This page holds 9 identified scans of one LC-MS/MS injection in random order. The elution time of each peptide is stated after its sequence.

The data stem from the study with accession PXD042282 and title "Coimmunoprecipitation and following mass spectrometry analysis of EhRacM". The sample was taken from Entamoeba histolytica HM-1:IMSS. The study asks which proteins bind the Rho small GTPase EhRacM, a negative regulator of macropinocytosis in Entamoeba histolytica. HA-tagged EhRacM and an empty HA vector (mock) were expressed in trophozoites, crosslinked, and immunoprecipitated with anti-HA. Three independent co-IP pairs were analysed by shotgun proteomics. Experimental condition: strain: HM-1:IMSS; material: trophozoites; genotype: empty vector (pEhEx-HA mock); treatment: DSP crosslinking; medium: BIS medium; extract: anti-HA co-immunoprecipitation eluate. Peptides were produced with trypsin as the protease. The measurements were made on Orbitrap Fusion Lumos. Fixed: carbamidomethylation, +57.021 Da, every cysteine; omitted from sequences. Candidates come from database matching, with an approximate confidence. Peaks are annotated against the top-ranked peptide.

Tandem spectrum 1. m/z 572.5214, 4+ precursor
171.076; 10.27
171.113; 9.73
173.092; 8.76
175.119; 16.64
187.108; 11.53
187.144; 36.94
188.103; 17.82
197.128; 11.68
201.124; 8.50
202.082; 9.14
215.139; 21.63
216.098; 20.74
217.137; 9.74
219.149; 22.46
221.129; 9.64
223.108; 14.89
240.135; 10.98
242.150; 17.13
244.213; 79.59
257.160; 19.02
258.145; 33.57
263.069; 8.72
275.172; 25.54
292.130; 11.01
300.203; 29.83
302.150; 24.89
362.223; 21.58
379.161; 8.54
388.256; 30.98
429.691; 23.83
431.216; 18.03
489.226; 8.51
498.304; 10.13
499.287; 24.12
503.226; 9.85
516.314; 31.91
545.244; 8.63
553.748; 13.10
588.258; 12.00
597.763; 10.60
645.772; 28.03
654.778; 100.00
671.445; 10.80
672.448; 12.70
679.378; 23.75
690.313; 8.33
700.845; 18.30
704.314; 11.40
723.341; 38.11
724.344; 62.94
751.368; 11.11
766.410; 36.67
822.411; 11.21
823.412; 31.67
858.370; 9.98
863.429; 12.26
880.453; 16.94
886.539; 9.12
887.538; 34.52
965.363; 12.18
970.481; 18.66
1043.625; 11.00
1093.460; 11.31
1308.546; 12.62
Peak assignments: 275.172: y2; 388.256: y3; 516.314: y4; 679.378: y5; 766.410: y6; 880.453: y7; 216.098: b2; 858.370: b7; 429.691: b7²⁺; 503.226: b8²⁺; 553.748: b9²⁺; 1308.546: b11; 654.778: b11²⁺; 704.314: b12²⁺; 257.160: y2-H2O; 258.145: y2-NH3; 498.304: y4-H2O; 499.287: y4-NH3; 863.429: y7-NH3; 588.258: b10-H2O²⁺; 645.772: b11-H2O²⁺; 188.103: a2; 379.161: int. SYQ
Putative peptide: NTKFDHDFTSDVNSYQIQK (0.99)
RT (min): 52.6

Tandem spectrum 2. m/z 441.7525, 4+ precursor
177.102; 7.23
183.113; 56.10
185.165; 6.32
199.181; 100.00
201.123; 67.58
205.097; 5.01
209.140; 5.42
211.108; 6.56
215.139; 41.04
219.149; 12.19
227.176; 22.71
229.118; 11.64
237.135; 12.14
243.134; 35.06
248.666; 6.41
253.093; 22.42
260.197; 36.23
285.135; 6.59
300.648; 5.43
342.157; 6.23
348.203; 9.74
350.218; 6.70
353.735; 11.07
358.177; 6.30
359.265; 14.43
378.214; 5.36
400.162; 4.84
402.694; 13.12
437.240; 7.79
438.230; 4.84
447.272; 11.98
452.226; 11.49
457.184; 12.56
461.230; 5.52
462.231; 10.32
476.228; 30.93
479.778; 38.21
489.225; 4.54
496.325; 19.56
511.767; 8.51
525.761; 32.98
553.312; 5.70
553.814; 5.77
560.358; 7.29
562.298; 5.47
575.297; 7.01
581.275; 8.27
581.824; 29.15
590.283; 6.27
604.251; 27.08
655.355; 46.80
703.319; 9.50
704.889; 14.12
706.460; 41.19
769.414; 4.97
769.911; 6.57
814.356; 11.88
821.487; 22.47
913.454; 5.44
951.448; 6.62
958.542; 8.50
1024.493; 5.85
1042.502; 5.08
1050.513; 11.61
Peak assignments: 260.197: y2; 359.265: y3; 496.325: y4; 248.666: y4²⁺; 706.460: y6; 353.735: y6²⁺; 821.487: y7; 958.542: y8; 479.778: y8²⁺; 553.312: y9²⁺; 581.824: y10²⁺; 655.355: y11²⁺; 437.240: y11³⁺; 704.889: y12²⁺; 769.414: y13²⁺; 227.176: b2; 199.181: a2; 177.102: int. FG-CO; 201.123: int. EV-CO; 205.097: int. FG; 209.140: int. HV-CO; 211.108: int. EV-H2O; 215.139: int. LE-CO; 229.118: int. EV; 237.135: int. HV; 243.134: int. LE; 253.093: int. HD; 285.135: int. FH; 342.157: int. GFH; 348.203: int. PIH; 350.218: int. IHV; 400.162: int. FHD; 447.272: int. PIHV; 457.184: int. GFHD; 489.225: int. FGFH; 560.358: int. PIHVI; 553.814: y9²⁺+i; 769.911: y13²⁺+i
Putative peptide: LLEVFGFHDPIHVIK (0.99)
RT (min): 73.7

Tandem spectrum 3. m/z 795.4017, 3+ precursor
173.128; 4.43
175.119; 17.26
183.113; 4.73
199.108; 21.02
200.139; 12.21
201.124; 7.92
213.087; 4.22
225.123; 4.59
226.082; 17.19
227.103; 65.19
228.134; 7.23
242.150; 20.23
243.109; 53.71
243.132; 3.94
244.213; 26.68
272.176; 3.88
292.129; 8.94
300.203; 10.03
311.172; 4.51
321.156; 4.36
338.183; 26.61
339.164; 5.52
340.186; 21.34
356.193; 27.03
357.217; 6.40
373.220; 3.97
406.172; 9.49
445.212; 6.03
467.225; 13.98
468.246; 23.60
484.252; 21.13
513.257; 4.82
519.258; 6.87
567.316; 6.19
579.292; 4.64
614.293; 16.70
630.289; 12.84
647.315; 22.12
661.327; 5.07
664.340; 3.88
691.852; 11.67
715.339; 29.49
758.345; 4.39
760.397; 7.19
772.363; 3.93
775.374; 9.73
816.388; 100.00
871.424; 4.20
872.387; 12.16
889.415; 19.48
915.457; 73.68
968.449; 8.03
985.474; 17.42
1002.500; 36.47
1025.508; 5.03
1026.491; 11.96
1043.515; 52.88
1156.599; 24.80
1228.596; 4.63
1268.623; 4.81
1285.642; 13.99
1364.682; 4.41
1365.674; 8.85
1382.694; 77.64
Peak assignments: 175.119: y1; 338.183: y2; 467.225: y3; 614.293: y4; 715.339: y5; 816.388: y6; 915.457: y7; 1043.515: y8; 1156.599: y9; 1285.642: y10; 1382.694: y11; 691.852: y11²⁺; 243.109: b2; 356.193: b3; 484.252: b4; 647.315: b5; 775.374: b6; 889.415: b7; 1002.500: b8; 1228.596: b10; 321.156: y2-NH3; 1025.508: y8-H2O; 1026.491: y8-NH3; 513.257: y8-H2O²⁺; 1268.623: y10-NH3; 1364.682: y11-H2O; 1365.674: y11-NH3; 226.082: b2-NH3; 339.164: b3-NH3; 630.289: b5-NH3; 758.345: b6-NH3; 872.387: b7-NH3; 985.474: b8-NH3; 173.128: int. VT-CO; 183.113: int. VT-H2O; 199.108: int. PE-CO; 200.139: int. NL-CO; 201.124: int. VT; 225.123: int. EL-H2O; 227.103: int. PE; 228.134: int. NL; 242.150: int. QL; 243.132: int. EL; 292.129: int. QY; 340.186: int. LPE; 406.172: int. YQN; 468.246: int. PELQ; 519.258: int. YQNL; 567.316: int. PELQV
Putative peptide: NQLQYQNLPELQVTTFEYR (0.99)
RT (min): 76.0

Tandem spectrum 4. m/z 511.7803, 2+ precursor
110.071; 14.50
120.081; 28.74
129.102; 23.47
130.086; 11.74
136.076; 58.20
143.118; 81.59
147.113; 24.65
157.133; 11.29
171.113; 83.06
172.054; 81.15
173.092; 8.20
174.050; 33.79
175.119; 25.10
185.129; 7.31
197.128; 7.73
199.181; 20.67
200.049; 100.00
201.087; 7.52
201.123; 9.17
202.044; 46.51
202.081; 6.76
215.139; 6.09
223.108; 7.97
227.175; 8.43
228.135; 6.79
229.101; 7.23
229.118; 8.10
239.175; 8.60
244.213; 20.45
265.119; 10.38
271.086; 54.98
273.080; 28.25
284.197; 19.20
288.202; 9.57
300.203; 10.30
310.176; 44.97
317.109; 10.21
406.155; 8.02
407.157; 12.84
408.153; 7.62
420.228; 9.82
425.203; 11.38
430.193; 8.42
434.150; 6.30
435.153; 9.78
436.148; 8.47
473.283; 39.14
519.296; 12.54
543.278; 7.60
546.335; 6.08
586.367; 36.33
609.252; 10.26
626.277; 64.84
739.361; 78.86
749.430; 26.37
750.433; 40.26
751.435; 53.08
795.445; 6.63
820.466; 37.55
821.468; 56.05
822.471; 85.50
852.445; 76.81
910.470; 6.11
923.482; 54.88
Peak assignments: 147.113: y1; 310.176: y2; 425.203: y3; 626.277: y5; 739.361: y6; 852.445: y7; 923.482: y8; 171.113: b2; 284.197: b3; 129.102: y1-H2O; 130.086: y1-NH3; 609.252: y5-NH3; 143.118: a2; 317.109: int. NSD; 430.193: int. LNSD; 136.076: imm(Y)
Putative peptide: VALLNSDYK (0.99)
RT (min): 48.2

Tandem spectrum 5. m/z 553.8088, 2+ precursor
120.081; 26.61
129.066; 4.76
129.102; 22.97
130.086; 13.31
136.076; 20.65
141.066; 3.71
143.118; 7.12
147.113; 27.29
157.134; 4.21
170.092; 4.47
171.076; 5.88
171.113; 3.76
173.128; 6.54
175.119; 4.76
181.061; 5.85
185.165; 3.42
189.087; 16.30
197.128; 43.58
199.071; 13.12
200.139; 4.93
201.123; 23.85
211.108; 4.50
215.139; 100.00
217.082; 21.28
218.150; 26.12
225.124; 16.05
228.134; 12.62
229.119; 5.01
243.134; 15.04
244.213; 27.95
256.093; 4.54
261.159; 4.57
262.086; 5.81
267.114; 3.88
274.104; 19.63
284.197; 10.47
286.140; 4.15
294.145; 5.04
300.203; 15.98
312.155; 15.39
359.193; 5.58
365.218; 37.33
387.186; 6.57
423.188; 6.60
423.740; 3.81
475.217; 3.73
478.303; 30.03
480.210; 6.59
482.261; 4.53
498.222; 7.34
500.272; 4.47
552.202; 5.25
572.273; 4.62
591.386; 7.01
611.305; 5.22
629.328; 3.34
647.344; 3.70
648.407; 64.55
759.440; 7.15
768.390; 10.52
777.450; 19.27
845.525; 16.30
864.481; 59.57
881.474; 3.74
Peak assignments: 147.113: y1; 218.150: y2; 365.218: y3; 478.303: y4; 591.386: y5; 648.407: y6; 777.450: y7; 864.481: y8; 243.134: b2; 129.102: y1-H2O; 130.086: y1-NH3; 200.139: y2-H2O; 201.123: y2-NH3; 759.440: y7-H2O; 423.740: y8-H2O²⁺; 225.124: b2-H2O; 312.155: b3-H2O; 498.222: b5-H2O; 611.305: b6-H2O; 215.139: a2; 143.118: int. GI-CO; 171.113: int. GI; 189.087: int. SE-CO; 199.071: int. SE-H2O; 217.082: int. SE; 256.093: int. SEG-H2O; 261.159: int. LF; 274.104: int. SEG; 284.197: int. GIL; 387.186: int. LSEG; 120.081: imm(F)
Putative peptide: ELSEGILFAK (0.99)
RT (min): 64.6

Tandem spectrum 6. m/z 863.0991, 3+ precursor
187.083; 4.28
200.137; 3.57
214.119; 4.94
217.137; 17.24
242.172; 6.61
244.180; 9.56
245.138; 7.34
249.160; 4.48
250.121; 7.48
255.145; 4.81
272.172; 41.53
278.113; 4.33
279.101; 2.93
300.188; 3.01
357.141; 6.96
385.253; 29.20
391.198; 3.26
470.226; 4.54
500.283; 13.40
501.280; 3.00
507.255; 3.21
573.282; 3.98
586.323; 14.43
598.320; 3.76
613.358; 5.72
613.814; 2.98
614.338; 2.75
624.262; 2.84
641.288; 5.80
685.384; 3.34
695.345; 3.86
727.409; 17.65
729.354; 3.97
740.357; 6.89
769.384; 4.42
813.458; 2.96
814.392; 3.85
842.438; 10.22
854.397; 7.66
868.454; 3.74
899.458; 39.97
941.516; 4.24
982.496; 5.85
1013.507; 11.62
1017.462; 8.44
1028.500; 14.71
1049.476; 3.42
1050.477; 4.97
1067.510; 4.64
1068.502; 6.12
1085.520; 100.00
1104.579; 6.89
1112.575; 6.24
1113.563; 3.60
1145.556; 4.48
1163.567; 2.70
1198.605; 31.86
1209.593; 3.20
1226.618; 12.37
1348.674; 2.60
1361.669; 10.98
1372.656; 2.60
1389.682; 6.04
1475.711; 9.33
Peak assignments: 272.172: y2; 385.253: y3; 500.283: y4; 727.409: y6; 1028.500: y9; 1085.520: y10; 1198.605: y11; 1361.669: y12; 1475.711: y13; 614.338: b6; 729.354: b7; 842.438: b8; 899.458: b9; 1013.507: b10; 507.255: b10²⁺; 1112.575: b11; 1226.618: b12; 613.814: b12²⁺; 1389.682: b13; 695.345: b13²⁺; 255.145: y2-NH3; 1067.510: y10-H2O; 1068.502: y10-NH3; 1163.567: y22-NH3²⁺; 1209.593: b12-NH3; 1372.656: b13-NH3; 217.137: a2; 214.119: int. NV; 278.113: int. NY; 357.141: int. PGSD; 391.198: int. NYL; 470.226: int. PGSDI
Putative peptide: MIKPGSDIGNVNYLGEGDNIDIPR (0.99)
RT (min): 66.7

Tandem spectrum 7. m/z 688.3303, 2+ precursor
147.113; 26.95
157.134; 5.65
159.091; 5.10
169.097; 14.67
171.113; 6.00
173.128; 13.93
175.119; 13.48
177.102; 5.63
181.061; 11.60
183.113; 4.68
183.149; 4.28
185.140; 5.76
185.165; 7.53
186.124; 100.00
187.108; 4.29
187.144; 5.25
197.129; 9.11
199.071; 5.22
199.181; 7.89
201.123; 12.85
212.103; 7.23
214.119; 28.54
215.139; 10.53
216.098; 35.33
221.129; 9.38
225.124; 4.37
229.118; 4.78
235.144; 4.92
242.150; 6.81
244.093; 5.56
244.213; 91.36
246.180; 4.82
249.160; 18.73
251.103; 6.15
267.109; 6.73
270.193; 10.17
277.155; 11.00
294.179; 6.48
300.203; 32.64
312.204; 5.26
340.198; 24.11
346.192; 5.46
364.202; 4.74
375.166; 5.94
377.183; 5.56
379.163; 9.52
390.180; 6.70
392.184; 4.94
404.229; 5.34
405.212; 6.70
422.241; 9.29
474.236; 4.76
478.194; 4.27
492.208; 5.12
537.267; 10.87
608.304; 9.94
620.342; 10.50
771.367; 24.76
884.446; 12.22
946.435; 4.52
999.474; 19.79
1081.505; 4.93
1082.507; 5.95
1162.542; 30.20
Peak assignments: 147.113: y1; 294.179: y2; 422.241: y3; 537.267: y4; 608.304: y5; 771.367: y6; 884.446: y7; 999.474: y8; 1162.542: y9; 214.119: b2; 377.183: b3; 492.208: b4; 277.155: y2-NH3; 404.229: y3-H2O; 405.212: y3-NH3; 186.124: a2; 392.184: int. YDI; 478.194: int. YADQ
Putative peptide: NVYDIYADQFK (0.99)
RT (min): 65.6

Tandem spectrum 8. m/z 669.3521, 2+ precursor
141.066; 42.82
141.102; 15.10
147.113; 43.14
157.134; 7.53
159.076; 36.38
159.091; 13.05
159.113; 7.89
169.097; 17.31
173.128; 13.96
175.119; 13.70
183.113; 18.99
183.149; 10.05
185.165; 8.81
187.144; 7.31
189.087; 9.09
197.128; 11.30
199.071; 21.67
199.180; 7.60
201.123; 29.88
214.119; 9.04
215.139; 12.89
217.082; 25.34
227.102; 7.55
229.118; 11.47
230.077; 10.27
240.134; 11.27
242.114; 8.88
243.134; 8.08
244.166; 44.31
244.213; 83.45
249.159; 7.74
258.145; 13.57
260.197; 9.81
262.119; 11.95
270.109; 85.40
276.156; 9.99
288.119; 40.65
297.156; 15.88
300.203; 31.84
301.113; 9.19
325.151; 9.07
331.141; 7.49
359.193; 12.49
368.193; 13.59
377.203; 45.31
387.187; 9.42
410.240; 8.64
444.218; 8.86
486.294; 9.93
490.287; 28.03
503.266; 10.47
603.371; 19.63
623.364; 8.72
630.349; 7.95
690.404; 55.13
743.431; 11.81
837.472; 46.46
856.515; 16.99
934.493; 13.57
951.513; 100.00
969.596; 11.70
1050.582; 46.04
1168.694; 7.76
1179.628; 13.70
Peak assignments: 147.113: y1; 276.156: y2; 377.203: y3; 490.287: y4; 603.371: y5; 690.404: y6; 837.472: y7; 951.513: y8; 1050.582: y9; 1179.628: y10; 159.076: b2; 288.119: b3; 387.187: b4; 258.145: y2-H2O; 359.193: y3-H2O; 934.493: y8-NH3; 141.066: b2-H2O; 270.109: b3-H2O; 173.128: int. SL-CO; 183.113: int. SL-H2O; 187.144: int. LT-CO; 189.087: int. SE-CO; 197.128: int. LT-H2O; 199.071: int. SE-H2O; 201.123: int. SL; 214.119: int. VN; 215.139: int. LT; 217.082: int. SE; 229.118: int. EV; 262.119: int. NF
Putative peptide: ASEVNFSLLTEK (0.99)
RT (min): 66.0

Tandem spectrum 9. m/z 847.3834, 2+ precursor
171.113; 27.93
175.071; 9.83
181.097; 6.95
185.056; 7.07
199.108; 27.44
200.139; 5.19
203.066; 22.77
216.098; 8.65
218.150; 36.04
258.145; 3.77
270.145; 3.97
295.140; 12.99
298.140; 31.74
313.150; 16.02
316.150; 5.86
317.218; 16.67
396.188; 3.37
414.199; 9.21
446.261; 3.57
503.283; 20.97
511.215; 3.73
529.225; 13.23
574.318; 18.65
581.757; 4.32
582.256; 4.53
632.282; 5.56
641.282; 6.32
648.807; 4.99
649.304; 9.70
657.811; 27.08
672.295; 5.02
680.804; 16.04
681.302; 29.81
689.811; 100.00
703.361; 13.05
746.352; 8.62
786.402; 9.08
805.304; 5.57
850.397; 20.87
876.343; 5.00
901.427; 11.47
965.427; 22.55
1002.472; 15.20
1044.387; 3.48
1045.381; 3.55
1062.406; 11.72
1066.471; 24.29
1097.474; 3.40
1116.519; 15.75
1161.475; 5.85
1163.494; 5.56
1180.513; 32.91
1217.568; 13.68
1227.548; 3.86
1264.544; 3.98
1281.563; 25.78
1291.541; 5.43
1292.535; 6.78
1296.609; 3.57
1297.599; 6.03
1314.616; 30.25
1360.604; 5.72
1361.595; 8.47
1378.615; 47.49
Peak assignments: 218.150: y2; 317.218: y3; 446.261: y4; 503.283: y5; 574.318: y6; 703.361: y7; 850.397: y8; 965.427: y9; 1066.471: y10; 1180.513: y11; 1281.563: y12; 641.282: y12²⁺; 1378.615: y13; 689.811: y13²⁺; 746.352: y14²⁺; 203.066: b2; 316.150: b3; 200.139: y2-H2O; 786.402: y8-CH4SO; 901.427: y9-CH4SO; 1002.472: y10-CH4SO; 1116.519: y11-CH4SO; 1163.494: y11-NH3; 581.757: y11-H2O²⁺; 1217.568: y12-CH4SO; 1264.544: y12-NH3; 632.282: y12-H2O²⁺; 1314.616: y13-CH4SO; 1360.604: y13-H2O; 1361.595: y13-NH3; 657.811: y13-CH4SO²⁺; 680.804: y13-H2O²⁺; 681.302: y13-NH3²⁺; 185.056: b2-H2O; 298.140: b3-H2O; 175.071: a2; 171.113: int. VA; 181.097: int. PT-H2O; 199.108: int. PT; 216.098: int. TN; 295.140: int. PTN-H2O; 313.150: int. PTN; 414.199: int. PTNT; 529.225: int. PTNTD; 582.256: y11-H2O²⁺+i
Putative peptide: DSLPTNTDM[Oxidation]EAGEVAK (0.99)
RT (min): 40.5